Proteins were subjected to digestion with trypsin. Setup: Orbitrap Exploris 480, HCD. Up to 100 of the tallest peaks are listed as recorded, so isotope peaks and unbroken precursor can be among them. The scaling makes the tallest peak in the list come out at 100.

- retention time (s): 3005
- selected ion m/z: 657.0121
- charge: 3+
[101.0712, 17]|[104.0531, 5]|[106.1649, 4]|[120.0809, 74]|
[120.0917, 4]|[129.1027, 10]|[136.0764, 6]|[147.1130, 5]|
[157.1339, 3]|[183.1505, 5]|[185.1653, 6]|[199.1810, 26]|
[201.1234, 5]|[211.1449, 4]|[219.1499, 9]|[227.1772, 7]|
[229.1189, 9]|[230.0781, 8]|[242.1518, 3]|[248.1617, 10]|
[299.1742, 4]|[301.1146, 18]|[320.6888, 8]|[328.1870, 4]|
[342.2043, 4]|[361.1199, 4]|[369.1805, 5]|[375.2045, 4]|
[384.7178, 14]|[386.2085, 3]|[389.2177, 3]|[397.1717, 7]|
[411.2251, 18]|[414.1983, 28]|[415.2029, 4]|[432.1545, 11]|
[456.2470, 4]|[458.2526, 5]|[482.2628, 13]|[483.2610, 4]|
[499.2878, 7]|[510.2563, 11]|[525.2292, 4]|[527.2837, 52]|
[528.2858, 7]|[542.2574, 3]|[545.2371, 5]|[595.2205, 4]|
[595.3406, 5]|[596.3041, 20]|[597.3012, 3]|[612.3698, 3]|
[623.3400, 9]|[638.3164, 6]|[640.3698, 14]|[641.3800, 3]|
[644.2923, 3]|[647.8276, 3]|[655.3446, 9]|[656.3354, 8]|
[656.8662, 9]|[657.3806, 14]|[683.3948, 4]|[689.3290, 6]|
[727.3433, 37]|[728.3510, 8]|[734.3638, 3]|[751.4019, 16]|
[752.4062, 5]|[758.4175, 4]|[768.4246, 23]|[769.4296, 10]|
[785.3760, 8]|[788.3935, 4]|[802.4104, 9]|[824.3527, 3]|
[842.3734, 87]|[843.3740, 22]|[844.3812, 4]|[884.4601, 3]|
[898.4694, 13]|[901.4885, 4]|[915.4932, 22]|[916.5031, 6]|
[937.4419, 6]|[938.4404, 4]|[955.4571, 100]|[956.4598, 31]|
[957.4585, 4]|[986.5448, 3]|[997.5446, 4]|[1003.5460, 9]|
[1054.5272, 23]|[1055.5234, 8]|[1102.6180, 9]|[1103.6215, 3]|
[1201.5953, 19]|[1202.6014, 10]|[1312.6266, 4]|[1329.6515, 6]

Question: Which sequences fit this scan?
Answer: IIDNAIQFVIDMNAYTK
Chance of being right: 99%
Next best: none close

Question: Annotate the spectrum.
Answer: 147.1130: y1+ | 248.1617: y2+ | 411.2251: y3+ | 482.2628: y4+ | 596.3041: y5+ | 727.3433: y6+ | 842.3734: y7+ | 955.4571: y8+ | 1054.5272: y9+ | 1201.5953: y10+ | 1329.6515: y11+ | 227.1772: b2+ | 342.2043: b3+ | 456.2470: b4+ | 527.2837: b5+ | 640.3698: b6+ | 768.4246: b7+ | 915.4932: b8+ | 129.1027: y1-H2O+ | 824.3527: y7-H2O+ | 937.4419: y8-H2O+ | 1312.6266: y11-NH3+ | 510.2563: b5-NH3+ | 623.3400: b6-NH3+ | 751.4019: b7-NH3+ | 898.4694: b8-NH3+ | 997.5446: b9-NH3+ | 199.1810: a2+ | 499.2878: a5+ | 612.3698: a6+ | 201.1234: internal ID-CO | 229.1189: internal ID | 230.0781: internal DN | 242.1518: internal IQ | 299.1742: internal NAI | 301.1146: internal DNA | 328.1870: internal VID | 361.1199: internal DMN | 375.2045: internal QFV | 389.2177: internal IQF | 414.1983: internal IDNA | 432.1545: internal DMNA | 101.0712: immonium Q | 104.0531: immonium M | 120.0809: immonium F | 136.0764: immonium Y | 415.2029: internal IDNA 13C | 528.2858: b5+ 13C | 728.3510: y6+ 13C | 752.4062: b7-NH3+ 13C | 769.4296: b7+ 13C | 843.3740: y7+ 13C | 844.3812: y7+ 13C2 | 916.5031: b8+ 13C | 938.4404: y8-H2O+ 13C | 956.4598: y8+ 13C | 957.4585: y8+ 13C2 | 1055.5234: y9+ 13C | 1202.6014: y10+ 13C

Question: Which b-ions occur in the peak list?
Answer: b2, b3, b4, b5, b6, b7 and b8.